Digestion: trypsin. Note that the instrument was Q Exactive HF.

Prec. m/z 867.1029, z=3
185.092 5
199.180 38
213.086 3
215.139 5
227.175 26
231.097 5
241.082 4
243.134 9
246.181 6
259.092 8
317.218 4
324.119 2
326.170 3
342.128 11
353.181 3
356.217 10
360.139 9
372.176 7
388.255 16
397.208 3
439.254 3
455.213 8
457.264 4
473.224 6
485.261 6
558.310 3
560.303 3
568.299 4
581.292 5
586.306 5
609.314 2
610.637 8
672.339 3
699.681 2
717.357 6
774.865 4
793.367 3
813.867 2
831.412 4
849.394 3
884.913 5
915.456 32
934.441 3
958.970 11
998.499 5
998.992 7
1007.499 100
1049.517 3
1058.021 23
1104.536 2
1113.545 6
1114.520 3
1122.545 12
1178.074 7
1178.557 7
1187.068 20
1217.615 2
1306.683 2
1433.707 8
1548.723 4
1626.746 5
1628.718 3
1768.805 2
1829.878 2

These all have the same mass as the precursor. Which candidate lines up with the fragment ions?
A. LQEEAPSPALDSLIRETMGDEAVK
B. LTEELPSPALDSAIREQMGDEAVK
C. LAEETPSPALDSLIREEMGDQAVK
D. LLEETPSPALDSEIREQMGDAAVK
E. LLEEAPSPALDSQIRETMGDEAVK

D - LLEETPSPALDSEIREQMGDAAVK. Match counts for b and y ions: 2 for A, 14 for B, 3 for C, 22 for D and 8 for E.

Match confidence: 0.99
Peak assignments: 246.181 = y2, 317.218 = y3, 388.255 = y4, 560.303 = y6, 1104.536 = y10, 1217.615 = y11, 609.314 = y11^2+, 1433.707 = y13, 717.357 = y13^2+, 1548.723 = y14, 774.865 = y14^2+, 831.412 = y15^2+, 915.456 = y17^2+, 958.970 = y18^2+, 1007.499 = y19^2+, 1058.021 = y20^2+, 1122.545 = y21^2+, 1187.068 = y22^2+, 227.175 = b2, 356.217 = b3, 485.261 = b4, 586.306 = b5, 998.499 = y19-18^2+, 998.992 = y19-17^2+, 1049.517 = y20-17^2+, 1113.545 = y21-18^2+, 1178.557 = y22-17^2+, 568.299 = b5-18, 199.180 = a2, 457.264 = a4, 558.310 = a5, 185.092 = int PS, 213.086 = int ET-18, 215.139 = int LE-28, 231.097 = int ET, 241.082 = int EE-18, 243.134 = int LE, 259.092 = int EE, 342.128 = int EET-18, 353.181 = int PSPA, 360.139 = int EET, 372.176 = int LEE, 397.208 = int PALD, 473.224 = int LEET, 581.292 = int PSPALD